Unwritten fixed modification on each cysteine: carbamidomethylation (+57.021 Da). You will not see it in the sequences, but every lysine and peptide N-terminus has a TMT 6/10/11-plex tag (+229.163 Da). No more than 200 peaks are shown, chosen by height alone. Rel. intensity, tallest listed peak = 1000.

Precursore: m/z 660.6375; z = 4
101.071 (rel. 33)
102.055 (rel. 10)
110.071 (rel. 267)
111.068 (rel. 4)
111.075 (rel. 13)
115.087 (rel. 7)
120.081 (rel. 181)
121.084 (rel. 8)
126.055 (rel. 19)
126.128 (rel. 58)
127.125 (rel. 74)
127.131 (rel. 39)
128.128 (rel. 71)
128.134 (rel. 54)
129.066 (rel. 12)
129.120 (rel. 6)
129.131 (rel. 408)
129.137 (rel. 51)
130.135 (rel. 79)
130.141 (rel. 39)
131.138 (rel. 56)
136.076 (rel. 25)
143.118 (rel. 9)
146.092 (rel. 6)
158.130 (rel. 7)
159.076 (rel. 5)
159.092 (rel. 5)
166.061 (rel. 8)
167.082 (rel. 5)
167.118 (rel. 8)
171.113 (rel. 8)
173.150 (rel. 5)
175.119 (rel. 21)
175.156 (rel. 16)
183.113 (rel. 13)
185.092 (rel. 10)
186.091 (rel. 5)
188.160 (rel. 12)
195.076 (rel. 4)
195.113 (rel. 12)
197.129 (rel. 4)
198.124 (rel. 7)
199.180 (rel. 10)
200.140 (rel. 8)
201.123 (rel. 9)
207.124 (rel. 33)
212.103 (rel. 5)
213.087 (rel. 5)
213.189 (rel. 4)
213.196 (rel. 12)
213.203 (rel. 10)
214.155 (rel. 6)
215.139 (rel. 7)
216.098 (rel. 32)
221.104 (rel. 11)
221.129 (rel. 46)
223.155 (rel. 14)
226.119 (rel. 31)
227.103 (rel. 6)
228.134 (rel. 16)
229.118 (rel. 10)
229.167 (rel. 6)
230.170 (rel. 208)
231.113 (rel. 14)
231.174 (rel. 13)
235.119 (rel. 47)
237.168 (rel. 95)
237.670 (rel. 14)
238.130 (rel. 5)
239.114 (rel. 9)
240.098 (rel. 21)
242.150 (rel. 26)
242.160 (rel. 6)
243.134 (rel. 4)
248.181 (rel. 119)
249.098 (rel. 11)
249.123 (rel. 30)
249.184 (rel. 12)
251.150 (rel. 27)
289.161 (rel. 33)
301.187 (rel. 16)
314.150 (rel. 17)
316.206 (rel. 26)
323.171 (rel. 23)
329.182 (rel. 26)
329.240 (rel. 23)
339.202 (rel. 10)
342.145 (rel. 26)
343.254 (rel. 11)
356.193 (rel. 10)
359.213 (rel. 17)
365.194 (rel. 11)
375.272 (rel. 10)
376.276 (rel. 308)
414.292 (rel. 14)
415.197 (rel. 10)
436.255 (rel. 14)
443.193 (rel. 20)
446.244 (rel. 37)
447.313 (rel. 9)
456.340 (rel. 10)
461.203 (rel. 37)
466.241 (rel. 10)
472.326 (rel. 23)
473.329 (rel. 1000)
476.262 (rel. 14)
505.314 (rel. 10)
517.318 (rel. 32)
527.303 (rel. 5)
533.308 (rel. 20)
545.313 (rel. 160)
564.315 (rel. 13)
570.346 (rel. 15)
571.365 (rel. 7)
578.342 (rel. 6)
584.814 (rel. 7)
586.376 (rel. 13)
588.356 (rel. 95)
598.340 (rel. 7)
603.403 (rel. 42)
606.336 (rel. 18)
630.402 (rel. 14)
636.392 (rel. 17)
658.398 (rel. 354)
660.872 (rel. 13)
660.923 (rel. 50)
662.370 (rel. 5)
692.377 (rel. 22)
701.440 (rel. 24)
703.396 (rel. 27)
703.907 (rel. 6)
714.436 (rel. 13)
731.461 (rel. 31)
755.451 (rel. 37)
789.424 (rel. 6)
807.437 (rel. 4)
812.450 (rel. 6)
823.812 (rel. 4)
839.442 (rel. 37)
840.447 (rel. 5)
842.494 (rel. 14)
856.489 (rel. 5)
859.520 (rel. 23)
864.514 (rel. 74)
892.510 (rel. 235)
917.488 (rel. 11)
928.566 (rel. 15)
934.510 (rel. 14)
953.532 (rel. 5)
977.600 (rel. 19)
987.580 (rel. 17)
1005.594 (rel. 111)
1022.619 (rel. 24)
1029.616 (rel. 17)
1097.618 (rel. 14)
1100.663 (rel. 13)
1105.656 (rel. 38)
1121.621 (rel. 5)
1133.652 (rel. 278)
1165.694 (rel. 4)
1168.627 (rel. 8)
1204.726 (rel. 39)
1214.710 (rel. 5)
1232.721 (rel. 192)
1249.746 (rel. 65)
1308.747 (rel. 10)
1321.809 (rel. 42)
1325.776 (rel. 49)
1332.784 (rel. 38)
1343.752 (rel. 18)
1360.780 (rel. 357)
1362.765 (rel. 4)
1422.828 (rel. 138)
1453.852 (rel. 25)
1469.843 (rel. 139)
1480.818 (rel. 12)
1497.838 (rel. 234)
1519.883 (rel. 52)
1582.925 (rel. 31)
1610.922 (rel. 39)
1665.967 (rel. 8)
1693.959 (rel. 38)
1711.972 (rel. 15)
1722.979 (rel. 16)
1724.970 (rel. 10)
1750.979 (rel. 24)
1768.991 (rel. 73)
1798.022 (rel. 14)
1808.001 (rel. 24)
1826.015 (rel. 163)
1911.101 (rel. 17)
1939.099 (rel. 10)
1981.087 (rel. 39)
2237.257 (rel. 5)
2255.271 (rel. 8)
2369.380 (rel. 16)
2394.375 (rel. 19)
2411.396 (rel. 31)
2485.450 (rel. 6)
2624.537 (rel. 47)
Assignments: 376.276 y1, 473.329 y2, 237.168 y2^2, 588.356 y3, 701.440 y4, 928.566 y7, 1029.616 y8, 359.213 b1, 446.244 b2, 545.313 b3, 658.398 b4, 755.451 b5, 892.510 b6, 1005.594 b7, 1133.652 b8, 1232.721 b9, 1360.780 b10, 1497.838 b11, 1610.922 b12, 1711.972 b13, 856.489 b13^2, 1768.991 b14, 1826.015 b15, 1939.099 b16, 570.346 y3-H2O, 527.303 b3-H2O, 987.580 b7-H2O, 1214.710 b9-H2O, 1343.752 b10-NH3, 1480.818 b11-NH3, 1693.959 b13-H2O, 1750.979 b14-H2O, 1808.001 b15-H2O, 517.318 a3, 630.402 a4, 864.514 a6, 977.600 a7, 1105.656 a8, 1204.726 a9, 1332.784 a10, 1469.843 a11, 1582.925 a12, 1798.022 a15, 1911.101 a16, 143.118 internal GL-CO, 159.076 internal TG, 171.113 internal GL, 185.092 internal DP-CO, 197.129 internal LT-H2O, 200.140 internal QV-CO, 201.123 internal ID-CO, 207.124 internal PH-CO, 213.087 internal DP, 214.155 internal LQ-CO, 215.139 internal LT, 216.098 internal TGG, 223.155 internal HL-CO, 228.134 internal QV, 229.118 internal ID, 235.119 internal PH, 242.150 internal LQ, 251.150 internal HL, 329.182 internal LTGG, 356.193 internal QVQ, 365.194 internal VQH, 476.262 internal PHLQ, 101.071 Q immonium, 102.055 E immonium, 110.071 H immonium, 230.170 cleaved tag, 126.128 reporter ion, 127.125 reporter ion, 127.131 reporter ion, 128.128 reporter ion, 128.134 reporter ion, 129.131 reporter ion, 129.137 reporter ion, 130.135 reporter ion, 130.141 reporter ion, 131.138 reporter ion, 111.075 H immonium+i, 231.174 cleaved tag+i, 237.670 y2^2+i
Suggested sequence: ESVLPHLQVQHLTGGLIDPK
P(correct): 99%
Competing matches: none
Chemical formula: C114[13C]8H201N29[15N]2O33; Intensity explained: 74%; Backbone bonds with an ion: 19 of 19; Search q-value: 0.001; From protein: Envoplakin (EVPL, Q92817); Location: 1929-1948; Measured neutral mass: 2638.521 Da; Residues whose order the peaks leave open: none

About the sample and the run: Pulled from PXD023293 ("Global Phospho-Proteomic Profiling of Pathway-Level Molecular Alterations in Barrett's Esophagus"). The material is from Homo sapiens. Enzymatic digestion was performed using trypsin. Spectrometer: Q Exactive HF-X. Fragments with a clear isotope pattern were recalculated as singly charged ions.